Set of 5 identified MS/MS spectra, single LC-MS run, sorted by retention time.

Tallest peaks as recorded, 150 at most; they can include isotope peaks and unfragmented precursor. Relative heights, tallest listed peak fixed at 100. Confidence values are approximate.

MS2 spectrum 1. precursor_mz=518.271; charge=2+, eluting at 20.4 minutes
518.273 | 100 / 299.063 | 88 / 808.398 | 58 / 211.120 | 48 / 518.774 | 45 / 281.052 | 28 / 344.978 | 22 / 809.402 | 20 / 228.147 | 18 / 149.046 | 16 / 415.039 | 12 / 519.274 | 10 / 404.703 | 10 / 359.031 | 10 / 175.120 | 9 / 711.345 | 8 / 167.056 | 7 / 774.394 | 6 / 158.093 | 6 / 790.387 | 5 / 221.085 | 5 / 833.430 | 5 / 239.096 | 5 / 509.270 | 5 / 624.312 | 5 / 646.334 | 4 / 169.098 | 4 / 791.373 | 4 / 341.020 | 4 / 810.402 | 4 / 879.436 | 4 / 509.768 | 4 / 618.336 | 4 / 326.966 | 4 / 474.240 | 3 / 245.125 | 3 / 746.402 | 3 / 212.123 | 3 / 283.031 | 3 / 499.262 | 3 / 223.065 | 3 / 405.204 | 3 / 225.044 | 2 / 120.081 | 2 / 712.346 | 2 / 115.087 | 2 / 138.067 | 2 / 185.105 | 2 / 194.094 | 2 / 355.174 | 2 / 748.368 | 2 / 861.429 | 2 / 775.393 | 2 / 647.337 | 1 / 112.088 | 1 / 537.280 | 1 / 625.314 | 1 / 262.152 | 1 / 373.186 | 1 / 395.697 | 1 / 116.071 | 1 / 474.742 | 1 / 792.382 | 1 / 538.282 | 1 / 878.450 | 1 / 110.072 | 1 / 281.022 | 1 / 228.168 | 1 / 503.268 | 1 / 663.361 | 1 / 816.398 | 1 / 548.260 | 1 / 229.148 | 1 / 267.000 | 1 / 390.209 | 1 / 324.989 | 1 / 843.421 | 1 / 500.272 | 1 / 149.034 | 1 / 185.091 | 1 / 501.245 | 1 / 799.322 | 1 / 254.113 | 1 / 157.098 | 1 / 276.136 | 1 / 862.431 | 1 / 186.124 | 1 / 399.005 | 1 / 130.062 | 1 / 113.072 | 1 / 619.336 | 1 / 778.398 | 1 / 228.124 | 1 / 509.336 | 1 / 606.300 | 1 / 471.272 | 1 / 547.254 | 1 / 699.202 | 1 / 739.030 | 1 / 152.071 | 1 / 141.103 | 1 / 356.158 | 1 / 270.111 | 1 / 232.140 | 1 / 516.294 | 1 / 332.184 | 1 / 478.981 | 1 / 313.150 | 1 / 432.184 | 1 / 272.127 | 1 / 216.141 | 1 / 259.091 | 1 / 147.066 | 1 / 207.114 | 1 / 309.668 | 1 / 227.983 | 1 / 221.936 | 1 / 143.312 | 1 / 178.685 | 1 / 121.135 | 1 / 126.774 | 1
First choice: ARPSSFQSR
Confidence: almost certain, 99%
Explained intensity: 62% | Backbone bonds with an ion: 7 of 8
Fragment ions: 112.088: Imm-R-NH3 | 120.081: Imm-F | 157.098: int. PS-CO | 158.093: y1-NH3 | 175.120: y1 | 185.091: int. PS | 211.120: b2-NH3 | 212.123: b2-NH3 iso1 | 228.147: b2 | 229.148: b2 iso1 | 245.125: y2-NH3 | 254.113: int. PSS-H2O | 262.152: y2 | 272.127: int. PSS | 276.136: int. FQ | 373.186: y3-NH3 | 390.209: y3 | 395.697: y7-H2O^2 | 404.703: y7^2 | 405.204: y7^2 iso1 | 471.272: a5 | 474.240: y8-NH3^2 | 474.742: y8-NH3^2 iso1 | 499.262: b5 | 509.270: parent-H2O^2 | 509.768: parent-H2O^2 iso1 | 518.273: parent^2 | 518.774: parent^2 iso1 | 519.274: y4-H2O | 537.280: y4 | 547.254: int. PSSFQ | 606.300: y5-H2O | 618.336: a6 | 619.336: a6 iso1 | 624.312: y5 | 625.314: y5 iso1 | 646.334: b6 | 647.337: b6 iso1 | 711.345: y6 | 712.346: y6 iso1 | 746.402: a7 | 774.394: b7 | 775.393: b7 iso1 | 790.387: y7-H2O | 791.373: y7-NH3 | 792.382: y7-NH3 iso1 | 808.398: y7 | 809.402: y7 iso1 | 810.402: y7 iso2 | 833.430: a8 | 843.421: b8-H2O | 861.429: b8 | 862.431: b8 iso1

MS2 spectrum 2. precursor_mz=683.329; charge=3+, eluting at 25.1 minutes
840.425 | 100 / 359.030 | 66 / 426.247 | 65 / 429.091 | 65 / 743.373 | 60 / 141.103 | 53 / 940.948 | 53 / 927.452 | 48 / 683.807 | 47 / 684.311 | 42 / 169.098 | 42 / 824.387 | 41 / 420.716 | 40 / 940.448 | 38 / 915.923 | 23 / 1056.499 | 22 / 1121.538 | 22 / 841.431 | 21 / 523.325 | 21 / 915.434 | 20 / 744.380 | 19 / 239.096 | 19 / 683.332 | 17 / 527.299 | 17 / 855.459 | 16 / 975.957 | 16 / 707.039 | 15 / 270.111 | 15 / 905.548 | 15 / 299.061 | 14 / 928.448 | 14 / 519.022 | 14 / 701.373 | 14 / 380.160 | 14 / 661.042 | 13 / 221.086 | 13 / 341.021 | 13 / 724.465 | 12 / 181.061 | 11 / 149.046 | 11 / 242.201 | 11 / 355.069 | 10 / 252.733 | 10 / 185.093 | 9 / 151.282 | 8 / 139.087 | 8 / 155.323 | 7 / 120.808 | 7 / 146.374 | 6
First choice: PAGPTRDEPAESPSETPGPR
Confidence: highly likely, 90%
Explained intensity: 56% | Backbone bonds with an ion: 9 of 19
Fragment ions: 141.103: a2 | 169.098: b2 | 185.093: int. SP | 420.716: y8^2 | 426.247: y4 | 527.299: y5 | 683.332: parent^3 | 743.373: y7 | 744.380: y7 iso1 | 824.387: b8 | 840.425: y8 | 841.431: y8 iso1 | 927.452: y9 | 928.448: y9 iso1 | 940.448: y18^2 | 940.948: y18^2 iso1 | 975.957: y19^2 | 1056.499: y10 | 1121.538: b11

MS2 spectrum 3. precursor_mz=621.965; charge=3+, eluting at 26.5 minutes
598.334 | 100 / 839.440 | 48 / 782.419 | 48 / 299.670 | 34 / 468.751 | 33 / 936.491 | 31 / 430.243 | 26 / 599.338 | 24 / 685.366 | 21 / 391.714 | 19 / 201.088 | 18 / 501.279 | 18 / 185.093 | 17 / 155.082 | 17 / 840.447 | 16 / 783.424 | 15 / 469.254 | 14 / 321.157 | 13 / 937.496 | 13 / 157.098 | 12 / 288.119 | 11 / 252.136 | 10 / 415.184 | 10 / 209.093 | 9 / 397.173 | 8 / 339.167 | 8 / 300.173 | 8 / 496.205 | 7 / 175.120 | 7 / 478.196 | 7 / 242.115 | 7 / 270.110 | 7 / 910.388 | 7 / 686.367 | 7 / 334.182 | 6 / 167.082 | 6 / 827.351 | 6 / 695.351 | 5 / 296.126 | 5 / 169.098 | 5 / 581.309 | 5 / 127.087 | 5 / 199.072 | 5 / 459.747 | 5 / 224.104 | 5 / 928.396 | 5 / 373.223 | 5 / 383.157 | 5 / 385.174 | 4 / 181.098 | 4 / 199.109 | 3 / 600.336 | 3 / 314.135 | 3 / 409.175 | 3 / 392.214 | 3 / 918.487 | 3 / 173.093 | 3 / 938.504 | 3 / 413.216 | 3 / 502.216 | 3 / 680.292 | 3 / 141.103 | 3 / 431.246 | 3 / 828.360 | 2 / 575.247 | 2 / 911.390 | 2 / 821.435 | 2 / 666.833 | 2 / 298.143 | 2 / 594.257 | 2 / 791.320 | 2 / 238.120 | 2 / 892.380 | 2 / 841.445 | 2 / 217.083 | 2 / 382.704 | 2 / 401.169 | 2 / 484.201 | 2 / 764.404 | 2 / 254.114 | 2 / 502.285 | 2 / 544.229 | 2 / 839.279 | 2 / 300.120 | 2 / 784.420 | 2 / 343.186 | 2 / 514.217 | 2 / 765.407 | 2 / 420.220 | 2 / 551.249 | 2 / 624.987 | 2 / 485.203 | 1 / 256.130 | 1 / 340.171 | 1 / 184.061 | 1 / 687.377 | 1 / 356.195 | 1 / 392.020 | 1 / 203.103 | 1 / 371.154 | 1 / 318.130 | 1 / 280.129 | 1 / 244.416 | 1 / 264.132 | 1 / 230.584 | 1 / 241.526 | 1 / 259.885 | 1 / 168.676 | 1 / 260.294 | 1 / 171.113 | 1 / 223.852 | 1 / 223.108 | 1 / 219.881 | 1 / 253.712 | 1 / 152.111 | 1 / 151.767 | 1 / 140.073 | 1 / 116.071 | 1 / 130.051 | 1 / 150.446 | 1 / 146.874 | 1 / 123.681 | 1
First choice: EPAESPSETPGPSPAGPTR
Confidence: almost certain, 99%
Explained intensity: 89% | Backbone bonds with an ion: 12 of 18
Fragment ions: 127.087: int. PG-CO | 141.103: int. PA-CO | 155.082: int. PG | 157.098: int. SP-CO | 167.082: int. SP-H2O | 169.098: int. PA | 173.093: int. AE-CO | 175.120: y1 | 185.093: int. SP | 199.072: int. ES-H2O | 199.109: a2 | 201.088: int. AE | 209.093: b2-H2O | 217.083: int. ES | 224.104: int. GPS-H2O | 238.120: int. TPG-H2O | 242.115: int. GPS | 252.136: int. PGP | 256.130: int. TPG | 270.110: int. AES-H2O | 280.129: b3-H2O | 288.119: int. AES | 296.126: int. ESP-H2O | 298.143: b3 | 299.670: y6^2 | 300.120: int. SET-H2O | 300.173: y6^2 iso1 | 314.135: int. ESP | 318.130: int. SET | 334.182: y7-H2O^2 | 339.167: int. PGPS | 340.171: int. PGPS iso1 | 343.186: y7^2 | 356.195: y3-NH3 | 373.223: y3 | 382.704: y8-H2O^2 | 385.174: int. PAES | 391.714: y8^2 | 392.214: y8^2 iso1 | 401.169: int. ESPS | 409.175: b4-H2O | 413.216: y4-NH3 | 415.184: int. PSET | 420.220: y9^2 | 430.243: y4 | 431.246: y4 iso1 | 459.747: y10-H2O^2 | 468.751: y10^2 | 469.254: y10^2 iso1 | 496.205: b5-H2O | 501.279: y5 | 502.285: y5 iso1 | 514.217: b5 | 581.309: y6-NH3 | 598.334: y6 | 599.338: y6 iso1 | 600.336: y6 iso2 | 666.833: y14-H2O^2 | 680.292: b7-H2O | 685.366: y7 | 686.367: y7 iso1 | 764.404: y8-H2O | 765.407: y8-H2O iso1 | 782.419: y8 | 783.424: y8 iso1 | 821.435: y9-H2O | 827.351: b8 | 828.360: b8 iso1 | 839.440: y9 | 840.447: y9 iso1 | 841.445: y9 iso2 | 910.388: b9-H2O | 911.390: b9-H2O iso1 | 918.487: y10-H2O | 928.396: b9 | 936.491: y10 | 937.496: y10 iso1 | 938.504: y10 iso2

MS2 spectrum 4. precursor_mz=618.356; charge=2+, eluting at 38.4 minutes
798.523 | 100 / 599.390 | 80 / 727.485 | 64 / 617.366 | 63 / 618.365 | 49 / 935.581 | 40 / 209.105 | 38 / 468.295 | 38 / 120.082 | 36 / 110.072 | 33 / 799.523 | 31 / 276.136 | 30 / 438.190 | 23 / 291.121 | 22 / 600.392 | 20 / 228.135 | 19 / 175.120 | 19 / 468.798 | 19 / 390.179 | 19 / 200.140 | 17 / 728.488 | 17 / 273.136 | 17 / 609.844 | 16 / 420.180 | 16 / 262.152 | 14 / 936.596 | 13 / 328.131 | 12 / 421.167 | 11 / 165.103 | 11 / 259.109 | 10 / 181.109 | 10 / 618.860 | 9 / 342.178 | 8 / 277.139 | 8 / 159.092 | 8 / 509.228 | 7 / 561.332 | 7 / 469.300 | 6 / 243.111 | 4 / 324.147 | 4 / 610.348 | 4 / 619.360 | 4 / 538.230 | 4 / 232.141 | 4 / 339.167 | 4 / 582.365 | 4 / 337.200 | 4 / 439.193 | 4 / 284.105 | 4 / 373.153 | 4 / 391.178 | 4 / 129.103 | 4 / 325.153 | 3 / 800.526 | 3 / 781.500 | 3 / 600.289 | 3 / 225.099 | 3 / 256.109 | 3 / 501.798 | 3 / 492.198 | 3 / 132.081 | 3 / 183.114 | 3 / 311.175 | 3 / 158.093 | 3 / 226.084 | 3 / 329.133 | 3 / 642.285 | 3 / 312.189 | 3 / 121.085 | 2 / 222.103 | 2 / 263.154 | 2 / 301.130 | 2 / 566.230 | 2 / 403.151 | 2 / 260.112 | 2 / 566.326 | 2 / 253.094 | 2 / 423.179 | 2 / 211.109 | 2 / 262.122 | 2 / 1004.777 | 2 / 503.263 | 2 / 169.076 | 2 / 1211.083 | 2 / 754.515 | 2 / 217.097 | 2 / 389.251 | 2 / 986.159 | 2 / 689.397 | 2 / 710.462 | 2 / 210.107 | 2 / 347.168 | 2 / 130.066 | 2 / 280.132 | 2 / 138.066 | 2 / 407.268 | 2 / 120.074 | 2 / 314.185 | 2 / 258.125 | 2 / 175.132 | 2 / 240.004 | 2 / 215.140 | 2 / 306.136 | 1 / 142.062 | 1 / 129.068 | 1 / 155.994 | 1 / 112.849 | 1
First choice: NWHAKPLTLR
Confidence: almost certain, 99%
Explained intensity: 60% | Backbone bonds with an ion: 7 of 9
Fragment ions: 110.072: Imm-H | 158.093: y1-NH3 | 159.092: Imm-W | 175.120: y1 | 181.109: int. HA-CO | 200.140: int. AK | 209.105: int. HA | 210.107: int. HA iso1 | 215.140: int. LT | 273.136: a2 | 284.105: b2-NH3 | 301.130: b2 | 324.147: int. WH | 337.200: int. HAK | 389.251: y3 | 420.180: b3-H2O | 421.167: b3-NH3 | 438.190: b3 | 439.193: b3 iso1 | 468.295: y8^2 | 468.798: y8^2 iso1 | 469.300: y8^2 iso2 | 492.198: b4-NH3 | 509.228: b4 | 561.332: y9^2 | 582.365: y5-NH3 | 599.390: y5 | 600.392: y5 iso1 | 609.844: parent-NH3^2 | 610.348: parent-NH3^2 iso1 | 710.462: y6-NH3 | 727.485: y6 | 728.488: y6 iso1 | 781.500: y7-NH3 | 798.523: y7 | 799.523: y7 iso1 | 800.526: y7 iso2 | 935.581: y8

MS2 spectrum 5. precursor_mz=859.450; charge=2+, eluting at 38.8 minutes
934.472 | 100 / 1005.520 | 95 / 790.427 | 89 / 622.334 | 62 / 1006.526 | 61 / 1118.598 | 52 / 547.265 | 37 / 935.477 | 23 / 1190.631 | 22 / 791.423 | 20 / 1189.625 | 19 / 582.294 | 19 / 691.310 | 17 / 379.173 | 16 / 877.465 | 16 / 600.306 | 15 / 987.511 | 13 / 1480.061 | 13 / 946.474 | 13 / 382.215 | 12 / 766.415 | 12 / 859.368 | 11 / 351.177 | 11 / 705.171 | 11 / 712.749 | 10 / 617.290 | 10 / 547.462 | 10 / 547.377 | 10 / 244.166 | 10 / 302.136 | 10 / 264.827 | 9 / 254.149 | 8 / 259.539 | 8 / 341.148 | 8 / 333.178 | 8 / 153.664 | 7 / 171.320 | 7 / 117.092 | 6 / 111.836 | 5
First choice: GGAQ[Deamidated]TLALAGSPAPSGHPK
Confidence: highly likely, 90%
Explained intensity: 76% | Backbone bonds with an ion: 8 of 18
Fragment ions: 244.166: y2 | 302.136: int. AQ[Deamidated]T | 379.173: int. PSGH | 547.265: int. PAPSGH | 582.294: b7-H2O | 600.306: b7 | 622.334: y6 | 766.415: b9-H2O | 790.427: y8 | 877.465: y9 | 934.472: y10 | 935.477: y10 iso1 | 987.511: y11-H2O | 1005.520: y11 | 1006.526: y11 iso1 | 1118.598: y12 | 1189.625: y13 | 1190.631: y13 iso1

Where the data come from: Species sampled: Homo sapiens. Fragmentation mode: HCD.